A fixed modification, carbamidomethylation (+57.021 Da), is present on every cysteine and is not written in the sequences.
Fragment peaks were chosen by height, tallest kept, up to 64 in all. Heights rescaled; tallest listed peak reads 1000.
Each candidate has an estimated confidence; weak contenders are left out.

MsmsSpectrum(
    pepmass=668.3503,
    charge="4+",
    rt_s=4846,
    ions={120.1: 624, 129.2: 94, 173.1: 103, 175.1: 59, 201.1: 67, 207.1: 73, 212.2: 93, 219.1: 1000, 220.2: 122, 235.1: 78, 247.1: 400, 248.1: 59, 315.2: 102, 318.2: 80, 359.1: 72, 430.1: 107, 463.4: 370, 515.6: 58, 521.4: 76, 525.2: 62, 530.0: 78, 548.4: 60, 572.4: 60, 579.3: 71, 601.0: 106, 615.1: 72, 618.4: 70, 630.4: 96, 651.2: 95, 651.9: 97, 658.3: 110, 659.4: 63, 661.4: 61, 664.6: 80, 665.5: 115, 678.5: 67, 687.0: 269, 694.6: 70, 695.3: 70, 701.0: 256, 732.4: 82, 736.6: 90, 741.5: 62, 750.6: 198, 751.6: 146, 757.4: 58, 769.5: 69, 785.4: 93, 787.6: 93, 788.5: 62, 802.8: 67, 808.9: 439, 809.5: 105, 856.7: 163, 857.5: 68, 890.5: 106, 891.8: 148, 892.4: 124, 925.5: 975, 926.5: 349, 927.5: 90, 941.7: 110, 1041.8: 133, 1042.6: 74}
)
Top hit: FVATGISLVAHMANPHVPAVHMNTR, probability 0.99
Mods: none
Formula: C118H188N36O31S2
Precursor mass error: +1.4 ppm
Intensity explained: 58%
Bonds covered: 13 of 24
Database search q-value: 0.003
Measured neutral mass: 2669.372 Da
Annotation: immonium F (120.1), y1 (175.1), a2 (219.1), b2 (247.1), b3 (318.2), y8++ (463.4), y4 (521.4), y5 (658.3), y12++ (687.0), y20+++ (732.4), y6 (757.4), y22+++ (785.4), y23+++ (808.9), y15++ (856.7), y16++ (891.8), y8 (925.5), y8 13C (926.5), y17++ (941.7), y19++ (1041.8)

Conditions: The study's record names Rhizobium sp. Leaf68 and Sphingomonas sp. Leaf257. Protein cleavage by trypsin. The measurements used Orbitrap Fusion as the mass spectrometer and HCD for fragmentation. Fragments were measured at unit resolution, so match them within 0.5 m/z.